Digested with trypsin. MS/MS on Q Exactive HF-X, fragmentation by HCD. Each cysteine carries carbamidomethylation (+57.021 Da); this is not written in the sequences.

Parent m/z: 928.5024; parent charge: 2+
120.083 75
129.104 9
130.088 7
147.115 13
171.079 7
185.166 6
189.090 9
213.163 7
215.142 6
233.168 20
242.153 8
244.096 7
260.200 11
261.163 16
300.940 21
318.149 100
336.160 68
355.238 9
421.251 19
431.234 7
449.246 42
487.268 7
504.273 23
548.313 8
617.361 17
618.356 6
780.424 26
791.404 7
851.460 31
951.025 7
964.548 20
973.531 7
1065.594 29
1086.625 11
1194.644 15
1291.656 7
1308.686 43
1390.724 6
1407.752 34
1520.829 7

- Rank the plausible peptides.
  STFIVNETLAYIDEIK (very high, 99%)

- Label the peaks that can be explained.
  {"318.15": "b3-H2O", "120.08": "immonium F", "336.16": "b3", "1308.69": "y11", "449.25": "b4", "1407.75": "y12", "851.46": "y7", "1065.59": "y9", "780.42": "y6", "504.27": "y4", "233.17": "int(FI-CO)", "964.55": "y8", "421.25": "a4", "617.36": "y5", "261.16": "int(FI)", "1194.64": "y10", "147.12": "y1", "260.20": "y2", "129.10": "y1-H2O", "189.09": "b2", "548.31": "b5", "130.09": "y1-NH3", "431.23": "b4-H2O", "1520.83": "y13", "244.10": "int(NE)", "213.16": "int(IV)", "1291.66": "y11-NH3", "171.08": "b2-H2O", "791.40": "b7", "215.14": "int(TL)", "185.17": "int(IV-CO)", "1390.72": "y12-NH3"}